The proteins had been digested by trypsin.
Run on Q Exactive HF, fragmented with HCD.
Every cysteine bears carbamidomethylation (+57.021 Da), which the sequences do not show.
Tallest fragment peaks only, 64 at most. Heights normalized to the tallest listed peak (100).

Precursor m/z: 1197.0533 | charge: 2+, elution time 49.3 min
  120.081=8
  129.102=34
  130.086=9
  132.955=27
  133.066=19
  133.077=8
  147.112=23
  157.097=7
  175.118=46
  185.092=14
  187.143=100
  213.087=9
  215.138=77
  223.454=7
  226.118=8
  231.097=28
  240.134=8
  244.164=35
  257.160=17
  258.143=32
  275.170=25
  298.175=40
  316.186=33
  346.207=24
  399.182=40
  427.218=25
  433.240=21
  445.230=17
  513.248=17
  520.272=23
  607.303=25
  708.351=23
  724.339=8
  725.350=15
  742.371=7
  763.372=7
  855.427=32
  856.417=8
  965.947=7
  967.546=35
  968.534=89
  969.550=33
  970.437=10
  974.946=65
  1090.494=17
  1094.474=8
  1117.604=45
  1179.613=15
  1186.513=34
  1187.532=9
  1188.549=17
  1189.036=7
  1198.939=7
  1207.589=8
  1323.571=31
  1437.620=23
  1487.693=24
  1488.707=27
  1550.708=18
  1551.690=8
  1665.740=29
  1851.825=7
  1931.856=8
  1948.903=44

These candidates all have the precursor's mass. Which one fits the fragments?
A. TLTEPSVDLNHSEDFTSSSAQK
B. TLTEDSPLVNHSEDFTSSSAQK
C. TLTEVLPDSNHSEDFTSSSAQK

A, peptide TLTEPSVDLNHSEDFTSSSAQK.

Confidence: 99%
Fragment matches: 120.081 is imm(F), 129.102 is y1-18, 130.086 is y1-17, 147.112 is y1, 157.097 is internal-PS-28, 185.092 is internal-PS, 187.143 is a2, 213.087 is internal-TE-18, 215.138 is b2, 231.097 is internal-TE, 257.160 is y2-18, 258.143 is y2-17, 275.170 is y2, 298.175 is b3-18, 316.186 is b3, 346.207 is y3, 427.218 is b4-18, 433.240 is y4, 445.230 is b4, 520.272 is y5, 607.303 is y6, 708.351 is y7, 855.427 is y8, 965.947 is y18-18^2+, 970.437 is y9, 974.946 is y18^2+, 1186.513 is y11, 1188.549 is parent-17^2+, 1207.589 is b11, 1323.571 is y12, 1437.620 is y13, 1550.708 is y14, 1665.740 is y15, 1851.825 is y17, 1931.856 is y18-17, 1948.903 is y18